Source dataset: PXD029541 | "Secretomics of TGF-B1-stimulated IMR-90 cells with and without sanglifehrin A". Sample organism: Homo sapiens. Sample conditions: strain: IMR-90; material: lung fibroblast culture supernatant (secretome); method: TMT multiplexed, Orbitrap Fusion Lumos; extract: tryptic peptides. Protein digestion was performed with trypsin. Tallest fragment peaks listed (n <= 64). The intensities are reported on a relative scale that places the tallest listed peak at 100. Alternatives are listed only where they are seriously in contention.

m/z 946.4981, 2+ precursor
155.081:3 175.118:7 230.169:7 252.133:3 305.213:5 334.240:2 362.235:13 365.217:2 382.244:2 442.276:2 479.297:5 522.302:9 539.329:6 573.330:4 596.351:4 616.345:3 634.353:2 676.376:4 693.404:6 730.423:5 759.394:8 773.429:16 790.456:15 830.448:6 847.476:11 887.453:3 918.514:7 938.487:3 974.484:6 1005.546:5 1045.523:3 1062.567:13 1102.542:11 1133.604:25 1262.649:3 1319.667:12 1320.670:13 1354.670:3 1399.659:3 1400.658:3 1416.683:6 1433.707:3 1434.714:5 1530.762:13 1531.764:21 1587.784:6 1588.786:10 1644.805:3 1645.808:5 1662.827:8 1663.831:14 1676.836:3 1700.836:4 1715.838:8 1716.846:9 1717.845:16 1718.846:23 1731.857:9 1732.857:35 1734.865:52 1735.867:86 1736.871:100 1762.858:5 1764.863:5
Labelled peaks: 175.118 y1 | 252.133 int GPP | 305.213 cleaved tag | 334.240 a1 | 362.235 b1 | 365.217 int PPGL | 442.276 y4 | 522.302 y5-NH3 | 539.329 y5 | 573.330 b3 | 596.351 y6 | 676.376 y7-NH3 | 693.404 y7 | 759.394 b5 | 773.429 y8-NH3 | 790.456 y8 | 847.476 y9 | 887.453 b7 | 918.514 y10 | 974.484 b8 | 1005.546 y11 | 1045.523 b9 | 1062.567 y12 | 1102.542 b10 | 1133.604 y13 | 1262.649 y14 | 1319.667 y15 | 1320.670 y15 M+1 | 1416.683 y16-NH3 | 1433.707 y16 | 1530.762 y17 | 1531.764 y17 M+1
Interpretation: [TMTpro]-GPNGEAGSAGPPGPPGLR
Match probability: 0.99
Other possibilities: none found
Modifications: a TMTpro tag on the N-terminus
Elemental formula: C75[13C]7H131N23[15N]2O26
Calculated monoisotopic mass: 1890.9873 Da
Mass error: -3.0 ppm
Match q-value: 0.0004
Protein: Collagen alpha-2(I) chain (COL1A2, P08123)
Protein's organism: Homo sapiens
Precursor neutral mass: 1890.982 Da
Stretches of unproven order: P15-L17